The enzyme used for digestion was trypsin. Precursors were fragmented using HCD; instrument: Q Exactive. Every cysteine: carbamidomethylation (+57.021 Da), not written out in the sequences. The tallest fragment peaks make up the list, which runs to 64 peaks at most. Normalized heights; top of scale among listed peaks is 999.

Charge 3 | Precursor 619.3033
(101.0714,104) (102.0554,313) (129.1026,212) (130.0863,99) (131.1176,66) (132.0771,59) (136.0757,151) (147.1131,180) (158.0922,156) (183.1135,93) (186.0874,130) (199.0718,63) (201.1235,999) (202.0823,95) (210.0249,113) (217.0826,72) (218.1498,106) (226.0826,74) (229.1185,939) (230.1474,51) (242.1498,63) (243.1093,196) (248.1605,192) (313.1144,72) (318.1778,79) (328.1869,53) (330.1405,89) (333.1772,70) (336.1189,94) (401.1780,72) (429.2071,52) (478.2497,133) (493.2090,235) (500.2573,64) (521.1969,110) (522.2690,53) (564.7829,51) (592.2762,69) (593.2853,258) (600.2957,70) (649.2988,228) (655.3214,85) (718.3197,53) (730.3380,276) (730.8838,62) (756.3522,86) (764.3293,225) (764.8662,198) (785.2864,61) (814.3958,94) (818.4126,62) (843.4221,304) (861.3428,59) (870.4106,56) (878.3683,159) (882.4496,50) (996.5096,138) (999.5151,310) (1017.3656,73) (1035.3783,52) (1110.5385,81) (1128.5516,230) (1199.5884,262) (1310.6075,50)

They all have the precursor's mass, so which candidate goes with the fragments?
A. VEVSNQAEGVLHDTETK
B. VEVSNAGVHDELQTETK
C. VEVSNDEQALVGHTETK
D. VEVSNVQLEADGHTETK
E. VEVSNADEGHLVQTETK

Selected: A, VEVSNQAEGVLHDTETK.

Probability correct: 0.99
Peak labels: 147.1131 is y1, 248.1605 is y2, 478.2497 is y4, 593.2853 is y5, 730.3380 is y6, 843.4221 is y7, 999.5151 is y9, 500.2573 is y9++, 1128.5516 is y10, 564.7829 is y10++, 1199.5884 is y11, 600.2957 is y11++, 764.8662 is y14++, 814.3958 is y15++, 229.1185 is b2, 328.1869 is b3, 129.1026 is y1-H2O, 130.0863 is y1-NH3, 230.1474 is y2-H2O, 1110.5385 is y10-H2O, 1310.6075 is y12-NH3, 655.3214 is y12-H2O++, 756.3522 is y14-NH3++, 870.4106 is y16-NH3++, 201.1235 is a2, 199.0718 is internal DT-H2O, 202.0823 is internal SN, 217.0826 is internal DT, 243.1093 is internal NQ, 330.1405 is internal SNQ, 401.1780 is internal SNQA, 429.2071 is internal VSNQ, 101.0714 is immonium Q, 102.0554 is immonium E